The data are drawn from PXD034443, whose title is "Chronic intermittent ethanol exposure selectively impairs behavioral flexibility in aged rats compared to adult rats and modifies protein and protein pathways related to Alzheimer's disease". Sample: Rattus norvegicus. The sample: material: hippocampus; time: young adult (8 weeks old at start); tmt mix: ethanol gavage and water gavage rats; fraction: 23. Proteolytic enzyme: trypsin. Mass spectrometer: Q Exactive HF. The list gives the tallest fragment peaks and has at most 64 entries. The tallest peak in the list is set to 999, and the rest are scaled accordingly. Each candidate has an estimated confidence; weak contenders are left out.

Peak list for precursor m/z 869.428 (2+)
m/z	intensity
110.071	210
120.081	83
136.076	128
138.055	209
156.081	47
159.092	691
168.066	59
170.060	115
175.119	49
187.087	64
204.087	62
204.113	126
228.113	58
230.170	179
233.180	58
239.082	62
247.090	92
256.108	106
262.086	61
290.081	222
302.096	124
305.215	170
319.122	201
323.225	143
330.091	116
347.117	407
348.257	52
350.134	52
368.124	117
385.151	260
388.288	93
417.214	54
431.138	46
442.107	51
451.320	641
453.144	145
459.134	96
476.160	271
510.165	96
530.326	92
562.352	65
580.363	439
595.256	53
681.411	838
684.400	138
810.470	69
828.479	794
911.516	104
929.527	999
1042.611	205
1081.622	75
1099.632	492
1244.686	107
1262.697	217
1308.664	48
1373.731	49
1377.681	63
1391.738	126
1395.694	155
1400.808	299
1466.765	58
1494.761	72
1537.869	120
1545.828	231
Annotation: 120.08 imm(F), 136.08 imm(Y), 159.09 imm(W), 262.09 int. C[+57.0215]E-CO, 290.08 int. C[+57.0215]E, 305.22 whole tag, 319.12 a2+, 347.12 b2+, 350.13 int. EYG, 451.32 y1+, 453.14 int. C[+57.0215]EY, 476.16 b3+, 510.17 int. C[+57.0215]EYG, 562.35 y2-H2O+, 580.36 y2+, 681.41 y3+, 810.47 y4-H2O+, 828.48 y4+, 911.52 y5-H2O+, 929.53 y5+, 1042.61 y6+, 1081.62 y7-H2O+, 1099.63 y7+, 1244.69 y8-H2O+, 1262.70 y8+, 1373.73 y9-H2O+, 1391.74 y9+
Leading candidate: WC[+57.0215]EYGLTFTEK[+304.2071]
Est. probability: 99%
PTMs: carbamidomethylation on C2 and a TMTpro tag on K11
Calculated monoisotopic mass: 1736.8404 Da
Share of listed intensity explained: 66%
Cleavages seen: 9 of 10
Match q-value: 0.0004
Source protein: Non-selective voltage-gated ion channel VDAC2 (Vdac2, P81155)
Residues: 76-86
Taxon: Rattus norvegicus
Order not shown by the fragments: W1-C2